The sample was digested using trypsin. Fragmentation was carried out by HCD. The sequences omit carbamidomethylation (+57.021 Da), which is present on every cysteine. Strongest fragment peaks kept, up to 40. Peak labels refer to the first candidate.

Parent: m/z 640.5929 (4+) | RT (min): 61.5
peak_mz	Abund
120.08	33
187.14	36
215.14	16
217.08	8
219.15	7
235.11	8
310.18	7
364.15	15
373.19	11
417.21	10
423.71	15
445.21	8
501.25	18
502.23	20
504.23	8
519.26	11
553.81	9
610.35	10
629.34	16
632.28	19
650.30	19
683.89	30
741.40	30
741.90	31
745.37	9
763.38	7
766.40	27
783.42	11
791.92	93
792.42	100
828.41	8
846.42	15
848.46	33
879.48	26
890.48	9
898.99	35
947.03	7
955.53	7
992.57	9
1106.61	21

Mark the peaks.
120.08 is imm. F, 187.14 is int(LT-CO), 215.14 is int(LT), 217.08 is int(TD), 235.11 is int(SF), 310.18 is y(2), 364.15 is int(TDF), 445.21 is b(4)-NH3, 501.25 is b(5)-H2O, 502.23 is b(5)-NH3, 519.26 is b(5), 553.81 is y(8)(2+), 610.35 is y(9)(2+), 629.34 is y(4), 650.30 is b(6), 683.89 is y(10)(2+), 741.40 is y(11)(2+), 741.90 is y(11)(2+) isotope, 745.37 is b(7)-H2O, 763.38 is b(7), 766.40 is y(5), 783.42 is y(12)-NH3(2+), 791.92 is y(12)(2+), 792.42 is y(12)(2+) isotope, 846.42 is b(8)-H2O, 848.46 is y(13)(2+), 879.48 is y(6), 890.48 is y(14)-NH3(2+), 898.99 is y(14)(2+), 947.03 is y(15)-NH3(2+), 955.53 is y(15)(2+), 992.57 is y(7), 1106.61 is y(8)

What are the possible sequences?
QSFVGMLTITDFINILHRYYK, firm

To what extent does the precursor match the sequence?
m/z calculated: 640.5912. Resulting error: +2.7 ppm.

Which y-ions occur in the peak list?
y2, y4, y5, y6, y7, y8, y9, y10, y11, y12, y13, y14 and y15.

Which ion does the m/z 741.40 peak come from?
The peak at m/z 741.40 is the ion y(11)(2+), which here means the last 11 residues (DFINILHRYYK), charge 2+.

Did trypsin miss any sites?
The missed-cleavage count is 1, with no cut after R18.